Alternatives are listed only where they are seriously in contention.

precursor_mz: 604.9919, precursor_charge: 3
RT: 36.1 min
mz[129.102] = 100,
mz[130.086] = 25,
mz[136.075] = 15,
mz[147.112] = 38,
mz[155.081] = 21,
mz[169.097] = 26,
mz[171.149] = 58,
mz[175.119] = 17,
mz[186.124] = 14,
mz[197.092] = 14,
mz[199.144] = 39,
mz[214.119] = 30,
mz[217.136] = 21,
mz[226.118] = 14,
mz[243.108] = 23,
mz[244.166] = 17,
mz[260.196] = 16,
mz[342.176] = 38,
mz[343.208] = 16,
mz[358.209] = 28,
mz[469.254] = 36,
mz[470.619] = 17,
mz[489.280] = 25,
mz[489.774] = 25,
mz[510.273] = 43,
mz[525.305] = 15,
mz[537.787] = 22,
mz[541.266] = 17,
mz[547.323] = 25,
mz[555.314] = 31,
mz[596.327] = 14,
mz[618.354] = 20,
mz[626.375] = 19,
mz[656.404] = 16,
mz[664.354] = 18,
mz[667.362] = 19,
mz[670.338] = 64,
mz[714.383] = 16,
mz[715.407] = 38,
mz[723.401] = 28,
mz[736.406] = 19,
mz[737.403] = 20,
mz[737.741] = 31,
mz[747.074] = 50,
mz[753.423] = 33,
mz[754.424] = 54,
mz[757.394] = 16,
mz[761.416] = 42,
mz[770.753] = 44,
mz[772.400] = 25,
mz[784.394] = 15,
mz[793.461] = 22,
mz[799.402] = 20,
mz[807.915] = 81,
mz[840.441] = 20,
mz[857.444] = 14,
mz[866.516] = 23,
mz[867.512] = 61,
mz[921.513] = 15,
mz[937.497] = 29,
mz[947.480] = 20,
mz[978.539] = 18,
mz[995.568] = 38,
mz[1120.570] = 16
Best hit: VVASEYDKQHSILPAR
Probability: 99%
Molecular formula: C80H129N23O25
Monoisotopic mass: 1811.9530 Da
Precursor mass error: +0.5 ppm
Explained intensity: 25%
Bond coverage: 11 of 15
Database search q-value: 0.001
Source protein: E3 ubiquitin-protein ligase MYCBP2 (Mycbp2, Q7TPH6)
Residues: 3551-3566
Protein's organism: Mus musculus
Measured neutral mass: 1811.954 Da
Order not fixed by the main ion series: S4-E5, Y6-D7, S11-L13
Fragment assignments:
mz[129.102] = 100 <?>,
mz[130.086] = 25 <?>,
mz[136.075] = 15 <Imm-Y>,
mz[147.112] = 38 <?>,
mz[155.081] = 21 <?>,
mz[169.097] = 26 <?>,
mz[171.149] = 58 <a2>,
mz[175.119] = 17 <y1>,
mz[186.124] = 14 <?>,
mz[197.092] = 14 <?>,
mz[199.144] = 39 <b2>,
mz[214.119] = 30 <?>,
mz[217.136] = 21 <?>,
mz[226.118] = 14 <?>,
mz[243.108] = 23 <?>,
mz[244.166] = 17 <?>,
mz[260.196] = 16 <?>,
mz[342.176] = 38 <?>,
mz[343.208] = 16 <y3>,
mz[358.209] = 28 <?>,
mz[469.254] = 36 <?>,
mz[470.619] = 17 <?>,
mz[489.280] = 25 <?>,
mz[489.774] = 25 <?>,
mz[510.273] = 43 <?>,
mz[525.305] = 15 <y9²⁺>,
mz[537.787] = 22 <?>,
mz[541.266] = 17 <?>,
mz[547.323] = 25 <?>,
mz[555.314] = 31 <?>,
mz[596.327] = 14 <?>,
mz[618.354] = 20 <?>,
mz[626.375] = 19 <?>,
mz[656.404] = 16 <y6>,
mz[664.354] = 18 <y11²⁺>,
mz[667.362] = 19 <?>,
mz[670.338] = 64 <b12-H2O²⁺>,
mz[714.383] = 16 <?>,
mz[715.407] = 38 <?>,
mz[723.401] = 28 <?>,
mz[736.406] = 19 <?>,
mz[737.403] = 20 <?>,
mz[737.741] = 31 <?>,
mz[747.074] = 50 <?>,
mz[753.423] = 33 <?>,
mz[754.424] = 54 <?>,
mz[757.394] = 16 <?>,
mz[761.416] = 42 <?>,
mz[770.753] = 44 <?>,
mz[772.400] = 25 <y13²⁺>,
mz[784.394] = 15 <b14²⁺>,
mz[793.461] = 22 <y7>,
mz[799.402] = 20 <y14-NH3²⁺>,
mz[807.915] = 81 <y14²⁺>,
mz[840.441] = 20 <?>,
mz[857.444] = 14 <y15²⁺>,
mz[866.516] = 23 <?>,
mz[867.512] = 61 <?>,
mz[921.513] = 15 <y8>,
mz[937.497] = 29 <?>,
mz[947.480] = 20 <?>,
mz[978.539] = 18 <?>,
mz[995.568] = 38 <?>,
mz[1120.570] = 16 <?>

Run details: The sample derives from Mus musculus. The study asks which proteins bind ARAF in NRAS-mutated mouse melanoma cells. Endogenous ARAF was immunoprecipitated from ARAF-only cells (BRAF and CRAF double knockout, 5 replicates) and from control cells with shRNA knockdown of ARAF (4 replicates). The immune complexes were compared by label-free quantitative LC-MS/MS. The sample: strain: NRAS-mutated mouse melanoma cells; material: cultured melanoma cells; medium: HAM F-12 with 10% fetal bovine serum; extract: anti-ARAF immunoprecipitation, on-bead tryptic digest. Cleavage enzyme: trypsin. Mass spectrometer Q Exactive HF-X, fragmentation HCD.